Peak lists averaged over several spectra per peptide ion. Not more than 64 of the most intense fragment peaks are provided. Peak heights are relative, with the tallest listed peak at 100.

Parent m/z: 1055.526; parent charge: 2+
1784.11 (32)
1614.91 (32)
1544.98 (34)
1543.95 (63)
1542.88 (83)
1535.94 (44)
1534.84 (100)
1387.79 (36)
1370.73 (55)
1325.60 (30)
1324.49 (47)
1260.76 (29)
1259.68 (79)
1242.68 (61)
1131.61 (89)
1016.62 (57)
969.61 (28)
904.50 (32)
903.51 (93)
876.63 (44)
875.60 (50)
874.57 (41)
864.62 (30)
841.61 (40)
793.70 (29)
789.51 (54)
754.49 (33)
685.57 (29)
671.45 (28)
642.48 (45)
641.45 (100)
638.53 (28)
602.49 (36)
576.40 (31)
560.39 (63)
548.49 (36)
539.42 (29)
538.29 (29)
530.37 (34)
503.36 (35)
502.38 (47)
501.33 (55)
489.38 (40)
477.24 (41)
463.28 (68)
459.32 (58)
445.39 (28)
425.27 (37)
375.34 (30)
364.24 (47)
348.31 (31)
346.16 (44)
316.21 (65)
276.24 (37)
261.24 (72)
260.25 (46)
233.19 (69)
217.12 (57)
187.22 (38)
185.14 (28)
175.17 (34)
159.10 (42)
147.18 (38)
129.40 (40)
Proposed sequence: IFSEVFQQDINTQANDIK
Reliability: 99%
Mods: none; Formula: C93H144N24O32; Theoretical neutral mass: 2109.0378 Da; Cleavages seen: 15 of 17
Explained peaks:
147.18,y1
260.25,y2
375.34,y3
489.38,y4
560.39,y5
789.51,y7
903.51,y8
1016.62,y9
1131.61,y10
1259.68,y11
1387.79,y12
1534.84,y13
261.24,b2
348.31,b3
477.24,b4
576.40,b5
671.45,y6-NH3
685.57,y12-H2O++
459.32,b4-H2O
233.19,a2
904.50,y8 M+1
1260.76,y11 M+1
1535.94,y13 M+1

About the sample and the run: Material from Zea mays was analysed. Fragmentation method: HCD. MS2 resolution: low (0.5 m/z tolerance).